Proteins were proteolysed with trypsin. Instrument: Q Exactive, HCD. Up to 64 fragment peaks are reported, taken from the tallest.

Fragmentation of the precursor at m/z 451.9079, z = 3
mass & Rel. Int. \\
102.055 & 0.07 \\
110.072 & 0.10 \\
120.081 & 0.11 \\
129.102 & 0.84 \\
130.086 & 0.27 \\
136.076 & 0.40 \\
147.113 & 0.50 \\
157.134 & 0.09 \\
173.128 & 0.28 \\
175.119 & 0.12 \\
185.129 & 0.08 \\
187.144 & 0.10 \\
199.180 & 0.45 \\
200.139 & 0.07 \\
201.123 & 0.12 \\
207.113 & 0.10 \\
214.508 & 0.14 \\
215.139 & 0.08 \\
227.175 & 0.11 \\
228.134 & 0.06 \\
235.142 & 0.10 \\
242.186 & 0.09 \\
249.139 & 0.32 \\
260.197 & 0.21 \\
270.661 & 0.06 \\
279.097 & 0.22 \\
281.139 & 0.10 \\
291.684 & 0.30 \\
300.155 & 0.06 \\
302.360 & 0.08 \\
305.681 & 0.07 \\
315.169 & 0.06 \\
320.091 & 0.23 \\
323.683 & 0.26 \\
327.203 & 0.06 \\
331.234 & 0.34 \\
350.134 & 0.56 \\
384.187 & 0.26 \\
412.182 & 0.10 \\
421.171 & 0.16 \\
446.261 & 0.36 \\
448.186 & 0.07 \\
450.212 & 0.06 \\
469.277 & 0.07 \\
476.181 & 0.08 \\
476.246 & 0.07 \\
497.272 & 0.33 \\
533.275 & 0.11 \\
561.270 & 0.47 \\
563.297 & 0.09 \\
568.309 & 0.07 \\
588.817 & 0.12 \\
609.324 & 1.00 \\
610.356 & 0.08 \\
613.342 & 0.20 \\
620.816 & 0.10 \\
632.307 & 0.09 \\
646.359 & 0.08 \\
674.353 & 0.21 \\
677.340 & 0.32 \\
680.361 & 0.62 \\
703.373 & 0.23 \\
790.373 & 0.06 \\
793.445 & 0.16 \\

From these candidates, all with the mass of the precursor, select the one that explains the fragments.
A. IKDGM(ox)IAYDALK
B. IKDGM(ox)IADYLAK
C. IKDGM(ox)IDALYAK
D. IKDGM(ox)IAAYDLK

A (IKDGM(ox)IAYDALK). Matching the b and y ions to the spectrum gives 12 for A, 10 for B, 8 for C and 10 for D.

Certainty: near certain, 99%
Peaks accounted for:
y5 609.324
y1-H2O 129.102
y6 680.361
internal-AYD 350.134
y1 147.113
b5 561.270
immonium Y 136.076
y4 446.261
y3 331.234
b5-CH4SO 497.272
y1-NH3 130.086
internal-DGM(ox) 320.091
y2 260.197
b6 674.353
y7 793.445
internal-AYDA 421.171
y11-CH4SO 2+ 588.817
a5 533.275
y11 2+ 620.816
b5 2+ 281.139
b2 242.186
a6 646.359
b6-CH4SO 610.356
internal-KDGM(ox) 448.186
internal-DAL 300.155